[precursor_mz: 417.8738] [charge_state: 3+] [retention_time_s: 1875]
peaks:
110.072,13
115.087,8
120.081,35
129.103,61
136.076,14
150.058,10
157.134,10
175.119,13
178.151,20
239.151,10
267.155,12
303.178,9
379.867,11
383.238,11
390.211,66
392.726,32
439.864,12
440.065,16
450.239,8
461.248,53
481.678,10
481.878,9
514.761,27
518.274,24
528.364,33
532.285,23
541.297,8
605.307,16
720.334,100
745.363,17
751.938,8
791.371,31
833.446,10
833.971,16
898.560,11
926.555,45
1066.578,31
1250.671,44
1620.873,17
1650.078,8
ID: VRFDSDAASQR
Probability: 99%
Mods: none | Monoisotopic mass: 1250.6004 Da | Cleavages seen: 7 of 10 | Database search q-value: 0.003 | Species: Homo sapiens
Assignments: b2-17^2+ 120.081; y1 175.119; b2-17 239.151; y2 303.178; y3 390.211; y4 461.248; b4 518.274; y5 532.285; b5 605.307; b6 720.334; b7 791.371

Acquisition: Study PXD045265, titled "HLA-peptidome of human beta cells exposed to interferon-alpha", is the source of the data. Sample species: Homo sapiens. No protease was added before measurement. Instrument | Q Exactive HF.